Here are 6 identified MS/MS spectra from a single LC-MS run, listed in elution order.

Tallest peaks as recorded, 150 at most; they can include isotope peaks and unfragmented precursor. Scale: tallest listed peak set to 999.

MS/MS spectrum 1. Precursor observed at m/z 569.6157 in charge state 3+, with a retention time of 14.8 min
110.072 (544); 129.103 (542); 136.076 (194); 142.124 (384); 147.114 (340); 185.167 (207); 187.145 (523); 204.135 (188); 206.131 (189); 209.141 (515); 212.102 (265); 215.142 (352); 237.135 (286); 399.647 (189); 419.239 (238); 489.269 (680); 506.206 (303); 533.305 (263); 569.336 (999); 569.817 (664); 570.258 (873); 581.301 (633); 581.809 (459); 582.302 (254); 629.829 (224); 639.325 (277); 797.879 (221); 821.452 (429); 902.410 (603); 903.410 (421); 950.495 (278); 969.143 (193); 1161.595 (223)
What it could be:
1. ITSEDPNEGFKPSTGK (high, 90%)
Formula: C73H115N19O28
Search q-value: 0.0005
Species: Saccharomyces cerevisiae
Order taken from the database: I1-T2, S3-D5, P6-N7, G9-K11, P12-T14
Ion assignments: 147.114 y1 +K, 204.135 y2 +G, 489.269 y5 +PST, 821.452 y8 +GFK, 950.495 y9 +E, 1161.595 y11 +PN, 581.301 y11++, 215.142 b2 +IT, 129.103 y1-H2O, 187.145 a2

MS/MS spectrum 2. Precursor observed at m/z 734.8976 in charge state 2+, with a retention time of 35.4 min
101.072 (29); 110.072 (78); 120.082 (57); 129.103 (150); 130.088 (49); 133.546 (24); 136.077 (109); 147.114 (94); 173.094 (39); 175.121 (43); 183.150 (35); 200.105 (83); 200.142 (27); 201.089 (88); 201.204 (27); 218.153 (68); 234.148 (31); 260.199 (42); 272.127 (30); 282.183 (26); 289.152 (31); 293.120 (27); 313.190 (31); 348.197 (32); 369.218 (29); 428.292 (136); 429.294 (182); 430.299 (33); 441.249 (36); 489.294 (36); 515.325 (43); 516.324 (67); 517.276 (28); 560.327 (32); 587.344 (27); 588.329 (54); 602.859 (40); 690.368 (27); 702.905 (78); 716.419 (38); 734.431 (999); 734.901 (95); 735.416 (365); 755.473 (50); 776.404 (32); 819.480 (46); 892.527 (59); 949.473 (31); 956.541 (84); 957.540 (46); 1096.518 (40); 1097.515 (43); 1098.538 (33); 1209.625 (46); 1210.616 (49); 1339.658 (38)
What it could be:
1. AEAQLHGEIM[Oxidation]LIK (very high, 99%)
Formula: C64H109N17O20S
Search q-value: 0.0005
Species: Saccharomyces cerevisiae
Order taken from the database: A1-E2, Q4-L5, G7-I9
Ion assignments: 147.114 y1 +K, 260.199 y2 +I, 819.480 y7, 956.541 y8 +H, 201.089 b2 +AE, 272.127 b3 +A, 949.473 b9, 1096.518 b10 +M[Oxidation], 129.103 y1-H2O, 130.088 y1-NH3, 755.473 y7-CH4SO, 892.527 y8-CH4SO, 173.094 a2, 702.905 parent-CH4SO++, 734.901 parent++, 313.190 AQL internal, 101.072 immonium Q, 110.072 immonium H, 957.540 y8 isotope, 1097.515 b10 isotope

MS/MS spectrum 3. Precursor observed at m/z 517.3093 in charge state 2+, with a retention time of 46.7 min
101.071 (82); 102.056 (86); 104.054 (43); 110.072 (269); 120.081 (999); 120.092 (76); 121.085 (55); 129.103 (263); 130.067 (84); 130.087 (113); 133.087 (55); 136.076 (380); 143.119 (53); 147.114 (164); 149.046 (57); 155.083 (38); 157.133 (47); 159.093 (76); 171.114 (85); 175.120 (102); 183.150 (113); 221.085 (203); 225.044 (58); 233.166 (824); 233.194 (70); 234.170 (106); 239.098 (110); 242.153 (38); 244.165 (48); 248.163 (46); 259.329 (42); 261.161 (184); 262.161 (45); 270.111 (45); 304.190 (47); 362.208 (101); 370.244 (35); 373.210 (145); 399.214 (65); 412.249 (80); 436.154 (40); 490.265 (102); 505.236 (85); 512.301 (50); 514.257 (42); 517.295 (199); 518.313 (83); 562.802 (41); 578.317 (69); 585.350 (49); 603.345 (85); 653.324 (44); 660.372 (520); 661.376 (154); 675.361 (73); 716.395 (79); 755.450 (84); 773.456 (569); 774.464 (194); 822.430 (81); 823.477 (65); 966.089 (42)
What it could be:
1. FIIGLQNTK (very high, 99%)
Formula: C48H80N12O13
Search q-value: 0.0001
Species: Saccharomyces cerevisiae
Order taken from the database: F1-I2
Ion assignments: 147.114 y1 +K, 248.163 y2 +T, 362.208 y3 +N, 490.265 y4 +Q, 603.345 y5 +L, 660.372 y6 +G, 773.456 y7 +I, 261.161 b2 +FI, 129.103 y1-H2O, 130.087 y1-NH3, 755.450 y7-H2O, 233.166 a2, 143.119 IG-CO internal, 171.114 IG internal, 242.153 LQ internal, 101.071 immonium Q, 120.081 immonium F, 121.085 immonium F isotope, 234.170 a2 isotope, 661.376 y6 isotope, 774.464 y7 isotope

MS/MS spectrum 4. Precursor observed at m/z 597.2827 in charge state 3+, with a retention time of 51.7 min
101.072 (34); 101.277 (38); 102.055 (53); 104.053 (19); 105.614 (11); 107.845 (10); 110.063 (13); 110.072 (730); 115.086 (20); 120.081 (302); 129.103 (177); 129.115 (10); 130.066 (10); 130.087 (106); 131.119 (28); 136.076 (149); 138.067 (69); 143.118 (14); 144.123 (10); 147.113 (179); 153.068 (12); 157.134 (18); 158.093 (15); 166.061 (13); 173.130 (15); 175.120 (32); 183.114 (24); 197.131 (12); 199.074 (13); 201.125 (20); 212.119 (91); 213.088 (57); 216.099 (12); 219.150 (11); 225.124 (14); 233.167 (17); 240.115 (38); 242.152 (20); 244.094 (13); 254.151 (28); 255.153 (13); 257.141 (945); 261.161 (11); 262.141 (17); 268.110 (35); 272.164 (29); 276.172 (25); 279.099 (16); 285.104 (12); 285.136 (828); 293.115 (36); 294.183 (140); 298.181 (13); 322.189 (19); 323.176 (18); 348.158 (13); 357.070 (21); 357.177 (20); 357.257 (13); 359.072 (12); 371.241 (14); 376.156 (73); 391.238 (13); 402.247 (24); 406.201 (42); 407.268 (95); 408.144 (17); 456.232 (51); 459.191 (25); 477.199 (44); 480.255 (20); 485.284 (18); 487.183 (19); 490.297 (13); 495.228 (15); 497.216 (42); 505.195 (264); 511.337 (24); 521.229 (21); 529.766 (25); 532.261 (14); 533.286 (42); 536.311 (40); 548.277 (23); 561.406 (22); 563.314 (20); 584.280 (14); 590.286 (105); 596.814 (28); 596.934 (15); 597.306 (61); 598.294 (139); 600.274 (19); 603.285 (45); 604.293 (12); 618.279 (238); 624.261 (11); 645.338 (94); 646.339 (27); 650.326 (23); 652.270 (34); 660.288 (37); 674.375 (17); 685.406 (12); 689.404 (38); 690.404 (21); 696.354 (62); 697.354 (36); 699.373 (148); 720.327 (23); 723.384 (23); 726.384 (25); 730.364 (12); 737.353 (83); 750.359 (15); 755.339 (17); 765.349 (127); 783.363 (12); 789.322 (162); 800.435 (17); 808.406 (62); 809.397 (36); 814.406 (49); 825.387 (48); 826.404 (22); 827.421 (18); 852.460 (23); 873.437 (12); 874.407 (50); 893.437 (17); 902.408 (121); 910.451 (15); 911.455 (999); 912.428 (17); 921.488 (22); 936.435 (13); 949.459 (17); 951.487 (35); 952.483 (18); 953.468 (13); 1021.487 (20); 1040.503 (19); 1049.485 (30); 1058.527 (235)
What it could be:
1. KVEMDFSQEYMNLR (high, 90%)
Formula: C77H120N20O25S2
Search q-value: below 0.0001
Species: Saccharomyces cerevisiae
Order taken from the database: K1-D5, N12-L13
Ion assignments: 175.120 y1 +R, 402.247 y3 +NL, 533.286 y4 +M, 696.354 y5 +Y, 825.387 y6 +E, 953.468 y7 +Q, 1040.503 y8 +S, 603.285 b5, 750.359 b6 +F, 158.093 y1-NH3, 936.435 y7-NH3, 101.072 immonium Q, 102.055 immonium E, 104.053 immonium M, 120.081 immonium F, 129.115 immonium R, 136.076 immonium Y, 604.293 b5 isotope, 697.354 y5 isotope
Another precursor seems to contribute: LSAIYPPEFR [z=2] - 201.125 b2, 272.164 b3, 322.189 y2, 645.338 y5, 808.406 y6, 921.488 y7

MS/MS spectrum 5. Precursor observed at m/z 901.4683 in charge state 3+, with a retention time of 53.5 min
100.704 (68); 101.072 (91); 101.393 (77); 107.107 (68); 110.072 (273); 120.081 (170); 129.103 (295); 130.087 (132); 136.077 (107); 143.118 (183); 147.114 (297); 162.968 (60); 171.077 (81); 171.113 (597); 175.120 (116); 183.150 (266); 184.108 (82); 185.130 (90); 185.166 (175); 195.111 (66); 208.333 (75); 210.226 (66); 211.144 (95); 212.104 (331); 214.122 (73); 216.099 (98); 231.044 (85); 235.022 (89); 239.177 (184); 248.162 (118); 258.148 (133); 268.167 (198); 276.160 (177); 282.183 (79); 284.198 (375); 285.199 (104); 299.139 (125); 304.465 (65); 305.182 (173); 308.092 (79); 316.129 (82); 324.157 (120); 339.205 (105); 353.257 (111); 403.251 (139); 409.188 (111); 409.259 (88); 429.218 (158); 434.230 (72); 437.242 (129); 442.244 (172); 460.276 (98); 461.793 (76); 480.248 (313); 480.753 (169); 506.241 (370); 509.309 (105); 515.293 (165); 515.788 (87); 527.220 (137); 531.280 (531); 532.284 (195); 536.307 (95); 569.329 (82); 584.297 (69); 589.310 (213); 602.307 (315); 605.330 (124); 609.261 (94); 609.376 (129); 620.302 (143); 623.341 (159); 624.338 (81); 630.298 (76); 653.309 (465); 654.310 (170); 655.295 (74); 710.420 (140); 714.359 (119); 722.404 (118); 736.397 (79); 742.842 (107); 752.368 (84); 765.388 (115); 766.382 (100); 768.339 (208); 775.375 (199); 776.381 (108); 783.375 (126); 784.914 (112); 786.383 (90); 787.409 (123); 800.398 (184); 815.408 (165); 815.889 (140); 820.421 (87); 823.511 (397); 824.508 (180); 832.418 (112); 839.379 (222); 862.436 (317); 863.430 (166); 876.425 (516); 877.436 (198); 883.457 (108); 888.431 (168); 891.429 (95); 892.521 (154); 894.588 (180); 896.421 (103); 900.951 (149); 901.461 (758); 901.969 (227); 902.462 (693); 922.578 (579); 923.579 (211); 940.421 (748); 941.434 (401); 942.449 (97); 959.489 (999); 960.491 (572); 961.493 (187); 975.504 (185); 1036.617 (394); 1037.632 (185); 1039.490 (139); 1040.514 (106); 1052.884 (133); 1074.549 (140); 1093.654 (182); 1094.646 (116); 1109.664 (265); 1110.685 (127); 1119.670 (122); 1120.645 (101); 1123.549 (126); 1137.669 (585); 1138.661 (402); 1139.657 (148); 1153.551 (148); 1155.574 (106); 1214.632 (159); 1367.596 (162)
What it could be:
1. RPIELTLVNTPNSNNVTADFPSM[Oxidation]R (high, 90%)
Formula: C115H188N34O39S
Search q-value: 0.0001
Species: Saccharomyces cerevisiae
Order taken from the database: R1-L5, P11-N14, S22-M23
Ion assignments: 175.120 y1 +R, 409.188 y3 +SM[Oxidation], 506.241 y4 +P, 653.309 y5 +F, 768.339 y6 +D, 839.379 y7 +A, 940.421 y8 +T, 1039.490 y9 +V, 1153.551 y10 +N, 609.376 b5, 710.420 b6 +T, 823.511 b7 +L, 922.578 b8 +V, 461.793 b8++, 1036.617 b9 +N, 1137.669 b10 +T, 569.329 b10++, 442.244 y4-CH4SO, 589.310 y5-CH4SO, 775.375 y7-CH4SO, 876.425 y8-CH4SO, 403.251 b7-H2O++, 1119.670 b10-H2O, 1120.645 b10-NH3, 901.461 parent+++, 299.139 PNS internal, 316.129 NSN internal, 527.220 PNSNN internal, 120.081 immonium F, 654.310 y5 isotope, 776.381 y7-CH4SO isotope, 824.508 b7 isotope, 877.436 y8-CH4SO isotope, 923.579 b8 isotope

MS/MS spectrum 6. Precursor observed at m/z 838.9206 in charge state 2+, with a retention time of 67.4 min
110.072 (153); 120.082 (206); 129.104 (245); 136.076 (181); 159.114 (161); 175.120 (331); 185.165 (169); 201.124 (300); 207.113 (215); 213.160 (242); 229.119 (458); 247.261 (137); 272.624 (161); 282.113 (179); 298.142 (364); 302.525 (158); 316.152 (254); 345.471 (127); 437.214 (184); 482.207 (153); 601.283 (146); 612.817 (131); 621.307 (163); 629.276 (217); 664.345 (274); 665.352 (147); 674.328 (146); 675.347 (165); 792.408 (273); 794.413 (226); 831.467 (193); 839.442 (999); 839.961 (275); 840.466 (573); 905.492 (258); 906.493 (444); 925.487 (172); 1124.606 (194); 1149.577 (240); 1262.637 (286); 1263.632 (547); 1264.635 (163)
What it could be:
1. VESVNNELQNIFDR (very high, 99%)
Formula: C71H113N21O26
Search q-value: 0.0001
Species: Saccharomyces cerevisiae
Order taken from the database: V1-E2, N5-E7, N10-I11, F12-D13
Ion assignments: 175.120 y1 +R, 437.214 y3 +FD, 664.345 y5 +NI, 792.408 y6 +Q, 905.492 y7 +L, 1262.637 y10 +NNE, 229.119 b2 +VE, 316.152 b3 +S, 298.142 b3-H2O, 201.124 a2, 120.082 immonium F, 665.352 y5 isotope

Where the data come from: Origin (species): Saccharomyces cerevisiae. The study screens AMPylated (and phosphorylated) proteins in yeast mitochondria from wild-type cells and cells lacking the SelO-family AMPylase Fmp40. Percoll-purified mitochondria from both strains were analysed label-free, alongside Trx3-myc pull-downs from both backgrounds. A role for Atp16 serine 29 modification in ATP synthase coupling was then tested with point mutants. Percoll-gradient purified mitochondria from YPGlyA-grown cells, guanidine lysis, acetone precipitation, tryptic digestion; Evosep One with Orbitrap Exploris 480, DDA positive mode; searches include phosphoadenosine (HKSTY) and phosphorylation variable modifications. Sample details: material: mitochondria; genotype: wild type; method: Orbitrap Exploris 480, DDA positive mode. Digest: trypsin. Fragmentation method: HCD.